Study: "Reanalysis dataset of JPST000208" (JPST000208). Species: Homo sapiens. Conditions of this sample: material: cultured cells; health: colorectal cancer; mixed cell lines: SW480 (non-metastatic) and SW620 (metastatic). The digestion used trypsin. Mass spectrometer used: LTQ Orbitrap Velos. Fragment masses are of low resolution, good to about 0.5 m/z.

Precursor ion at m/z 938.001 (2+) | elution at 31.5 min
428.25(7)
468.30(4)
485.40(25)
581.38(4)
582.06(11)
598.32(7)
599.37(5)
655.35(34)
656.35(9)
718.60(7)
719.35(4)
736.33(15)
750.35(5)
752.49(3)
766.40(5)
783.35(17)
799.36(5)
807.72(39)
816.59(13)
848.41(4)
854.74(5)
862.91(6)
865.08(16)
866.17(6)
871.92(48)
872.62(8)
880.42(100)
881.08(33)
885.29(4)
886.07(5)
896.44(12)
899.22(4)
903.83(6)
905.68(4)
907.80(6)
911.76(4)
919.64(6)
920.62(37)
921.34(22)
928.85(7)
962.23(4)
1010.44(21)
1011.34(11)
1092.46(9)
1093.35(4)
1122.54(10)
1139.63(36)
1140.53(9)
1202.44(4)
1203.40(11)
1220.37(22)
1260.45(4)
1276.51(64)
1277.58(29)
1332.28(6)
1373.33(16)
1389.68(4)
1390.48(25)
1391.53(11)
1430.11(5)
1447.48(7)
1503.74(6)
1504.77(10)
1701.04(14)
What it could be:
#1 DKQNLHENLQGLGPGVR | confident, 99%
Monoisotopic mass: 1873.9759 Da
Explained intensity: 62%
Bonds covered: 13 of 16
Observed mass: 1873.987 Da
Residues whose order the peaks leave open: P14-R17
Annotation: 880.42 [y16^2] | 1276.51 [y12] | 1139.63 [y11] | 655.35 [y7] | 485.40 [y5] | 1390.48 [b12] | 1220.37 [b10] | 1010.44 [y10] | 783.35 [y8] | 865.08 [b7] | 736.33 [b6] | 816.59 [y15^2] | 896.44 [y9] | 1203.40 [b10-NH3] | 1011.34 [y10 13C] | 1391.53 [b12 13C] | 582.06 [b5-NH3] | 1122.54 [y11-NH3] | 1140.53 [y11 13C] | 1092.46 [b9] | 656.35 [y7 13C] | 598.32 [y6] | 928.85 [p-H2O^2] | 428.25 [y4] | 1447.48 [b13] | 866.17 [b7 13C] | 1503.74 [y14] | 766.40 [y8-NH3] | 1389.68 [y13] | 1260.45 [b11-NH3] | 962.23 [b8-NH3] | 1093.35 [b9 13C] | 719.35 [b6-NH3] | 1202.44 [b10-H2O] | 848.41 [b7-NH3] | 752.49 [y14^2]